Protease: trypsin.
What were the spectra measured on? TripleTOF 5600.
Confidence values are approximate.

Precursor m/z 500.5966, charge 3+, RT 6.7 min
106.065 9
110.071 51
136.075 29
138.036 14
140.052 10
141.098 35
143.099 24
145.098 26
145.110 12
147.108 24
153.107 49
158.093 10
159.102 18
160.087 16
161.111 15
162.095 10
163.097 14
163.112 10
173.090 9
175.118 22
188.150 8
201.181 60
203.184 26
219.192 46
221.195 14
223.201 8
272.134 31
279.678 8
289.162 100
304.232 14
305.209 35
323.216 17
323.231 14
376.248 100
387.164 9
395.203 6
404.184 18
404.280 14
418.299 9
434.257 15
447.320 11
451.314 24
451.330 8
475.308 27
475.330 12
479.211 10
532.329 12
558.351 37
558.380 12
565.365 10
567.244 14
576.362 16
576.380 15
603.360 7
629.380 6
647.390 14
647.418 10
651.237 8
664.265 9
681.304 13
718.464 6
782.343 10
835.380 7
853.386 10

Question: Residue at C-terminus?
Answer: That is arginine (R).

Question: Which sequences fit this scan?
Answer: (itraq8)-AVTAATNYN(deam)NR
Probability: 99%

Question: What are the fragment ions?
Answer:
| m/z | ion |
|---|---|
| 289.162 | y2 |
| 376.248 | b1 |
| 558.351 | b3-H2O |
| 305.209 | cleaved tag |
| 272.134 | y2-NH3 |
| 136.075 | imm. Y |
| 175.118 | y1 |
| 404.184 | y3 |
| 576.362 | b3 |
| 647.390 | b4 |
| 567.244 | y4 |
| 681.304 | y5 |
| 447.320 | a2 |
| 782.343 | y6 |
| 853.386 | y7 |
| 158.093 | y1-NH3 |
| 664.265 | y5-NH3 |
| 387.164 | y3-NH3 |
| 835.380 | y7-H2O |
| 629.380 | b4-H2O |